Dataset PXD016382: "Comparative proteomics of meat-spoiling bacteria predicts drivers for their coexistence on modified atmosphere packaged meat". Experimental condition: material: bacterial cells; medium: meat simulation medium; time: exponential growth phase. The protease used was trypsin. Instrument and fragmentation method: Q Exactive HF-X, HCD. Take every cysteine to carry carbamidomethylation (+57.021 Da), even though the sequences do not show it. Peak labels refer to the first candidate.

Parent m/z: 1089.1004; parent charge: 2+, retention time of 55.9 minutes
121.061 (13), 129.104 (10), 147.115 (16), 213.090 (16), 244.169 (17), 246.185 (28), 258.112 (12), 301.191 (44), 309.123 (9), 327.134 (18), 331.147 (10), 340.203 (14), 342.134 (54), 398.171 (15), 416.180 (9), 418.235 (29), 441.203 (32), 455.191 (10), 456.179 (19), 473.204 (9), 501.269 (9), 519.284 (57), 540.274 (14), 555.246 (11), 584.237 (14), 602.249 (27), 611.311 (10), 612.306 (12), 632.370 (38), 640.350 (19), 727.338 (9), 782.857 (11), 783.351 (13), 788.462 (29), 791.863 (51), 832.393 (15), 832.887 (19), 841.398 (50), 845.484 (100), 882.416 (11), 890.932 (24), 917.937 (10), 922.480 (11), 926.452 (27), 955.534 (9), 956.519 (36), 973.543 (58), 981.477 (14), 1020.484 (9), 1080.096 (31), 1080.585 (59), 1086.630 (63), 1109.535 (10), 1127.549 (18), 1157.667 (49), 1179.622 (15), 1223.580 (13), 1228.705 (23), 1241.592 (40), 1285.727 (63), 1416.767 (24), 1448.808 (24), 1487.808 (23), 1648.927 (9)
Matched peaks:
* 147.115 = y1
* 244.169 = y2
* 301.191 = y3
* 922.480 = y8
* 1179.622 = y10
* 1448.808 = y13
* 1648.927 = y15
* 258.112 = b2
* 416.180 = b4
* 129.104 = y1-H2O
* 327.134 = b3-H2O
* 398.171 = b4-H2O
* 612.306 = b6-H2O
* 1080.096 = parent-H2O²⁺
* 1080.585 = parent-NH3²⁺
Best hit: EQSALTVGVITRPFTFEGPK
Assignment confidence: fairly confident
Cleavages seen: 9 of 19
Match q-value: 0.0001
Order not fixed by the main ion series: E1-Q2, S3-A4, T6-V7, G8-I10, T11-R12, P13-E17